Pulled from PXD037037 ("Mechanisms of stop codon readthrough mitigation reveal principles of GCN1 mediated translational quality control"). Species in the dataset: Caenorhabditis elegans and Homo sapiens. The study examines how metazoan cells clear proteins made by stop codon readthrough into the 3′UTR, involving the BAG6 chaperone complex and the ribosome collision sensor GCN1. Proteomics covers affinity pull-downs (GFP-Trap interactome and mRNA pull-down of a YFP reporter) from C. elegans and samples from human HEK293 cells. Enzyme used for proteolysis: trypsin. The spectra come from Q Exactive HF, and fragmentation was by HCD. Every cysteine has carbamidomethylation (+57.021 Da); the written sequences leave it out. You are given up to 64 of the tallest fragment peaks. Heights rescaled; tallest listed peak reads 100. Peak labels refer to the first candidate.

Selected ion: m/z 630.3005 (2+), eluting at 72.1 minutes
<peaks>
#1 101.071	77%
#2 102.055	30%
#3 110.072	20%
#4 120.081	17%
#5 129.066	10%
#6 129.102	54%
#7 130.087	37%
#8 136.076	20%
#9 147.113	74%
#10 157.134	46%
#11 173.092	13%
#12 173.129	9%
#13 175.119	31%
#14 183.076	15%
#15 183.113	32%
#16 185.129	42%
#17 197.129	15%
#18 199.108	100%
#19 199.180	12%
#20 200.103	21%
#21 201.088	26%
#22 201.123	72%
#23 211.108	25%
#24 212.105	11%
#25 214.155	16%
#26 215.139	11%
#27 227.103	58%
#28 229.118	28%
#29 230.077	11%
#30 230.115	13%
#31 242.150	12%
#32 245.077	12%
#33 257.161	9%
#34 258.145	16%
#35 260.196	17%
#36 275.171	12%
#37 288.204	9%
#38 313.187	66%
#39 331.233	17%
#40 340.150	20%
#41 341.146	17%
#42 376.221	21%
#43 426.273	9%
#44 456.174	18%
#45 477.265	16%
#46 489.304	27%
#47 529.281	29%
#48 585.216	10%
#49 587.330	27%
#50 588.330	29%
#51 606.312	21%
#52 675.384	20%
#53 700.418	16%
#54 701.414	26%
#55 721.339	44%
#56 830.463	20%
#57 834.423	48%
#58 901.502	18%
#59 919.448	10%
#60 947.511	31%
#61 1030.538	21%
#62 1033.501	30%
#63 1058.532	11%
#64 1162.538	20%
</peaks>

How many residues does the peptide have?
The peptide is 11 residues long.

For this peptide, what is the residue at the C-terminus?
K, that is, lysine.

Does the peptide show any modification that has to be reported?
The answer is no.

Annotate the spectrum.
102.06 [Imm-E], 129.10 [y1-H2O], 130.09 [y1-NH3], 147.11 [y1], 199.11 [a2], 212.11 [GTA-H2O internal], 227.10 [b2], 230.12 [GTA internal], 260.20 [y2], 331.23 [y3], 341.15 [b3], 456.17 [b4], 489.30 [y5], 585.22 [b5], 675.38 [y6], 919.45 [y8], 1033.50 [y9], 1162.54 [y10]

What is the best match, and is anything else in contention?
1. PENDEWGTALK: 0.99

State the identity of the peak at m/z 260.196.
m/z 260.196 corresponds to y2, i.e. the last 2 residues (LK), charge 1+.